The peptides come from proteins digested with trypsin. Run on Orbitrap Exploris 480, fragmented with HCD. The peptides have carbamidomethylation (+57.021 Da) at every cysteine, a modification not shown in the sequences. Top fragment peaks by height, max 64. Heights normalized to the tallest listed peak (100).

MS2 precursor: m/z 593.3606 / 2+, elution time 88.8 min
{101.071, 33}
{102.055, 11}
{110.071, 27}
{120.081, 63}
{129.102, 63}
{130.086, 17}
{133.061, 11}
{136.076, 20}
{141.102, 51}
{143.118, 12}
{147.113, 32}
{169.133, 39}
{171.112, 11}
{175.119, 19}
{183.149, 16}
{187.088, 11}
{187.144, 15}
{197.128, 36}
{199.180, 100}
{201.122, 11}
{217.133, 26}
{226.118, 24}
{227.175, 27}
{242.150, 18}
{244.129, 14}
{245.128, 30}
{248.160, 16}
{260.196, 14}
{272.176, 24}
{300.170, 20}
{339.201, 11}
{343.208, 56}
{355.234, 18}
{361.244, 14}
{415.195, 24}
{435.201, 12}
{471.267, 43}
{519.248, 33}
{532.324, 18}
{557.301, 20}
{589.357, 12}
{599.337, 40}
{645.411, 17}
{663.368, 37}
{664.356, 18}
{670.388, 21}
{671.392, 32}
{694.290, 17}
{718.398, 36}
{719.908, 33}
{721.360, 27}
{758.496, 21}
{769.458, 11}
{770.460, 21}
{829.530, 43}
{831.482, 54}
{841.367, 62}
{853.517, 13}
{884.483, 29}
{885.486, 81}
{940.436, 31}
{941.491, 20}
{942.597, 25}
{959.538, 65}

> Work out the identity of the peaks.
immonium Q (101.071); immonium E (102.055); y1-H2O (129.102); y1-NH3 (130.086); y1 (147.113); a2 (199.180); b2 (227.175); y2 (248.160); b3 (355.234); y3 (361.244); y8-H2O++ (471.267); y5 (589.357); y6 (718.398); y7 (831.482); y8 (959.538)

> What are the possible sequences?
LIQIEDILTK (confidence 99%)
Looks chimeric with: LWDVLVDPAR (2+, m/z 592.33): y1 (175.119); b2 (300.170); y3 (343.208); b3 (415.195); y5 (557.301); y6 (670.388); y7 (769.458); y8 (884.483)